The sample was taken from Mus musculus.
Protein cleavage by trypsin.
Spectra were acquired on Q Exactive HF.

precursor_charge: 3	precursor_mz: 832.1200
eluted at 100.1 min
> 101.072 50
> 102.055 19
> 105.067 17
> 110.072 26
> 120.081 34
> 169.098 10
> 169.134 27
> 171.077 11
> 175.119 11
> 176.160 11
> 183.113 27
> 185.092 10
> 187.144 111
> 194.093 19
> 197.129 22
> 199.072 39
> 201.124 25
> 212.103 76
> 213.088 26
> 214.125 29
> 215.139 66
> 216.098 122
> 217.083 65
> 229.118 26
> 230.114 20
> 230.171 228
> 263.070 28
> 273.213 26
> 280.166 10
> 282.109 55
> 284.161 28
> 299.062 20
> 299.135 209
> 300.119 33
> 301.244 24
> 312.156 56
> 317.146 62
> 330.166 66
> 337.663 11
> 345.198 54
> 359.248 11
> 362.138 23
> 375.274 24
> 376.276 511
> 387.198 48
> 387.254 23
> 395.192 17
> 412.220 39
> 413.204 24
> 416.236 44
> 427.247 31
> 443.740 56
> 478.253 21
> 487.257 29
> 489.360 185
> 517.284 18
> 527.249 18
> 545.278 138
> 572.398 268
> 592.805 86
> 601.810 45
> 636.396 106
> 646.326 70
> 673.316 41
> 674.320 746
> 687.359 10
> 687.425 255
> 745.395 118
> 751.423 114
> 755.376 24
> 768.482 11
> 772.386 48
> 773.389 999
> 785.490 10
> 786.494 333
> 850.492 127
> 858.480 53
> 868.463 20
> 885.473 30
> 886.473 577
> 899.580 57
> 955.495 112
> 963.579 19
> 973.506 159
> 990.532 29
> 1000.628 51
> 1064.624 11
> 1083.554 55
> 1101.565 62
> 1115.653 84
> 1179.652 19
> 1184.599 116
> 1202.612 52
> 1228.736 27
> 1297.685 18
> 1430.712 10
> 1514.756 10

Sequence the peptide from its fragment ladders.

Taking the precursor at m/z 832.1200 with its charge of 3+, we get a neutral mass of 2493.338 Da.

y ladder, read from the C-terminal end, beginning with water plus a proton (19.018):
y1 376.276: +357.258 = K(+229.16)
y2 489.360: +113.084 = L/I
y3 636.396: +147.036 = M(+15.99)
y4 751.423: +115.027 = D
y5 850.492: +99.069 = V
y6 963.579: +113.087 = L/I
y7 1064.624: +101.045 = T
y8 1179.652: +115.028 = D
MH+ minus the last y ion: 1314.69 = residues not identified by this step

b series, reading in from the N-terminus, initial value a proton (1.007):
b1 345.198: +344.191 = D with the terminal +229.16
b2 416.236: +71.038 = A
b3 545.278: +129.042 = E
b4 674.320: +129.042 = E
b5 773.389: +99.069 = V
b6 886.473: +113.084 = L/I
b7 973.506: +87.033 = S
b8 1101.565: +128.059 = Q
b9 1202.612: +101.047 = T
b11 1430.712: +228.100 = a gap that fits D + L/I, or E + V, or M + P, or N + N (order open)

Joining the ladders at b 1202.612 and y 1179.652: 113.09 = L/I

[TMT6plex]-DAEEVISQTIDTIVDM[Oxidation]IK[TMT6plex] matches; calculated mass 2493.329 Da. The mass differences alone cannot distinguish L from I.

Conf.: 99%
Explained peaks:
101.072: imm Q
102.055: imm E
183.113: internal-IS-H2O
187.144: internal-TI-CO
197.129: internal-TI-H2O
199.072: internal-DT-H2O
201.124: internal-IS
212.103: internal-QT-H2O
215.139: internal-TI
216.098: internal-SQ
217.083: internal-DT
229.118: internal-EV
230.114: internal-QT
230.171: tag ion
263.070: internal-DM[Oxidation]
299.135: internal-SQT-H2O
312.156: internal-TID-H2O
317.146: internal-SQT
330.166: internal-TID
345.198: b1
359.248: y1-NH3
362.138: internal-VDM[Oxidation]
376.276: y1
416.236: b2
489.360: y2
517.284: a3
545.278: b3
572.398: y3-CH4SO
636.396: y3
646.326: a4
674.320: b4
687.425: y4-CH4SO
745.395: a5
751.423: y4
755.376: b5-H2O
773.389: b5
786.494: y5-CH4SO
850.492: y5
858.480: a6
868.463: b6-H2O
886.473: b6
899.580: y6-CH4SO
955.495: b7-H2O
963.579: y6
973.506: b7
1000.628: y7-CH4SO
1064.624: y7
1083.554: b8-H2O
1101.565: b8
1115.653: y8-CH4SO
1179.652: y8
1184.599: b9-H2O
1202.612: b9
1228.736: y9-CH4SO
1297.685: b10-H2O
1430.712: b11
1514.756: b12-NH3